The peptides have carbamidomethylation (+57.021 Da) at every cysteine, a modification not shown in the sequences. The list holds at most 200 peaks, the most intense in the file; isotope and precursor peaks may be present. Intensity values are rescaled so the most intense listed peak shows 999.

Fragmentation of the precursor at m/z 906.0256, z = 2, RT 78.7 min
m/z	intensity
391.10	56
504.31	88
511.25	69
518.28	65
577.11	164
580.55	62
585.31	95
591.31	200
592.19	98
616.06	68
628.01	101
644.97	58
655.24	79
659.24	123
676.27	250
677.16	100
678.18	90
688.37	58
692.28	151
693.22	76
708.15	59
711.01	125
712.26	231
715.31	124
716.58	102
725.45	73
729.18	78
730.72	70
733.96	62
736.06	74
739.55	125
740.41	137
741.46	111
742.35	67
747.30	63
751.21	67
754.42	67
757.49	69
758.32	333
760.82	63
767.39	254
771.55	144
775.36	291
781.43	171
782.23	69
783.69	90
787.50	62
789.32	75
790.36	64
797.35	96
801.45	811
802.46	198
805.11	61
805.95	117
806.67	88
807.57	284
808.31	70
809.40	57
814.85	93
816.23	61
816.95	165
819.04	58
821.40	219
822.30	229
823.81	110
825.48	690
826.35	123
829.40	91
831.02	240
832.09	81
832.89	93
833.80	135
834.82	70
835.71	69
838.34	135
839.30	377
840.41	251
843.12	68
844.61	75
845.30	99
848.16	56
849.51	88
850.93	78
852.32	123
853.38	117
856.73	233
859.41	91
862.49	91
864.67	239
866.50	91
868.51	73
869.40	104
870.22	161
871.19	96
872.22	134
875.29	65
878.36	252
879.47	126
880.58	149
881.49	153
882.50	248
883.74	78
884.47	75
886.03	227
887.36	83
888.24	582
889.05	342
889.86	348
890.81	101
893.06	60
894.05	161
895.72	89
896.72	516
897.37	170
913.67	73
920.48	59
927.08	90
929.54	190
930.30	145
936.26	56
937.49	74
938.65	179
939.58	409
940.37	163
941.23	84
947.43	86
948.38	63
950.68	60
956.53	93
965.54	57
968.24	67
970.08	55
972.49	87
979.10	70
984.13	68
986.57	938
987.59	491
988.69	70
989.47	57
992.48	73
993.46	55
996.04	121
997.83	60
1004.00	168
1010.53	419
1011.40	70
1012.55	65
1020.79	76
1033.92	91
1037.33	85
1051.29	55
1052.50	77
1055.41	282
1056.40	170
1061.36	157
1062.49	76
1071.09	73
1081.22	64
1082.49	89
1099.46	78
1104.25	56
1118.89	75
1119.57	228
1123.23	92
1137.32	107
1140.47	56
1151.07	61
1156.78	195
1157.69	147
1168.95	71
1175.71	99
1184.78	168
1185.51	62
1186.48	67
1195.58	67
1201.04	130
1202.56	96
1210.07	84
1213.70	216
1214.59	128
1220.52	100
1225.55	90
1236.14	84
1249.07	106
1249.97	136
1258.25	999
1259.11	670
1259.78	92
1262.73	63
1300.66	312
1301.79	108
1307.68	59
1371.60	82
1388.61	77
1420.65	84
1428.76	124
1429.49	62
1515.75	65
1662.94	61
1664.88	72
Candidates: {"VAVLGASGGIGQPLSLLMK": "confident, 99%"}
Molecular formula: C81H143N21O23S
Precursor error: -1.1 ppm
Bond coverage: 12 of 18
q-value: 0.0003
Observed mass: 1810.037 Da
Order not shown by the fragments: V1-V3, G9-I10, P13-L14, L16-M18
Explained peaks: 504.31 [y4+], 591.31 [y5+], 801.45 [y7+], 929.54 [y8+], 986.57 [y9+], 1156.78 [y11+], 1213.70 [y12+], 1300.66 [y13+], 1371.60 [y14+], 1428.76 [y15+], 771.55 [y16++], 511.25 [b6+], 825.48 [b10+], 882.50 [b11+], 1010.53 [b12+], 1307.68 [b15+], 1664.88 [b18+], 1195.58 [y12-H2O+], 992.48 [b12-H2O+], 896.72 [precursor-H2O++], 592.19 [y5+ isotope], 802.46 [y7+ isotope], 826.35 [b10+ isotope], 987.59 [y9+ isotope], 1011.40 [b12+ isotope], 1157.69 [y11+ isotope], 1214.59 [y12+ isotope], 1301.79 [y13+ isotope]

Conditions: The proteins underwent trypsin digestion. Fragmentation by CID. The fragment scans are low resolution (about ±0.5 m/z).